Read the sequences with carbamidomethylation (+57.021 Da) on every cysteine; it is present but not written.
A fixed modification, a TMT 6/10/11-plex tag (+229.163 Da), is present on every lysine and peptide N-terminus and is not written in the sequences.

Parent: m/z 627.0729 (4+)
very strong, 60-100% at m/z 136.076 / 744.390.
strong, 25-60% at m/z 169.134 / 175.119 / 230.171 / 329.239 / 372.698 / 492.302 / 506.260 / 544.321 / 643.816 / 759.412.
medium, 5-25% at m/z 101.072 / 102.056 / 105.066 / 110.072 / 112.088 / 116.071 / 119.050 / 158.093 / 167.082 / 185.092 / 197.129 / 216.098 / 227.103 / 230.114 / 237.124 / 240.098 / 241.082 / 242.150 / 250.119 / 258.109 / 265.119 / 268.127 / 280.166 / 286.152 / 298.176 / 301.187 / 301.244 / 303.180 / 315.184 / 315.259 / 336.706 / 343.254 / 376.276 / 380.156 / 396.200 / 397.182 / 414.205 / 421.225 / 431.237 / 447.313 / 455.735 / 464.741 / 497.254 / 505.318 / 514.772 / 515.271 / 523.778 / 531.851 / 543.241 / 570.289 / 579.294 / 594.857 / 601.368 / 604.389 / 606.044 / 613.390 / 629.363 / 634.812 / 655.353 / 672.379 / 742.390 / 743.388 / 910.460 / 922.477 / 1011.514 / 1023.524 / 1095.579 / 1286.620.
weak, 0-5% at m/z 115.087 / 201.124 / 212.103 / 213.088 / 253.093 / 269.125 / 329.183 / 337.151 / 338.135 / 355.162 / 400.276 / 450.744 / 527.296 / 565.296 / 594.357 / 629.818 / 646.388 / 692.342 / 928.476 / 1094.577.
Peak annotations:
175.119 y1
303.180 y2
431.237 y3
544.321 y4
672.379 y5
759.412 y6
922.477 y7
1023.524 y8
329.239 b1
492.302 b2
629.363 b3
315.184 b3++
744.390 b4
372.698 b4++
421.225 b5++
928.476 b6
464.741 b6++
579.294 b8++
1286.620 b9
643.816 b9++
692.342 b10++
158.093 y1-NH3
286.152 y2-NH3
527.296 y4-NH3
655.353 y5-NH3
742.390 y6-NH3
910.460 b6-H2O
455.735 b6-H2O++
1011.514 b7-H2O
506.260 b7-H2O++
570.289 b8-H2O++
634.812 b9-H2O++
301.244 a1
601.368 a3
167.082 int PS-H2O
169.134 int PV-CO
185.092 int PS
197.129 int PV
201.124 int VT
212.103 int TQ-H2O
213.088 int DP
216.098 int SQ
227.103 int EP
230.114 int TQ
237.124 int TY-CO
240.098 int QE-H2O
242.150 int QL
253.093 int HD
258.109 int QE
265.119 int TY
280.166 int PVT-H2O
298.176 int PVT
329.183 int SQL
337.151 int QEP-H2O
355.162 int QEP
543.241 int PSTQE
101.072 imm. Q
102.056 imm. E
110.072 imm. H
112.088 imm. R-NH3
136.076 imm. Y
230.171 cleaved tag
Match: VYHDPSTQEPVTYSQLQQR (99%)
PTMs: only the fixed ones | Precursor mass error: +5.0 ppm | Matched intensity: 78% | Cleavages seen: 17 of 18 | Residues the ladder does not order: T7-Q8

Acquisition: Origin (species): Mus musculus. Sample conditions: material: skeletal muscle. The protease used was trypsin. MS instrument: Q Exactive HF.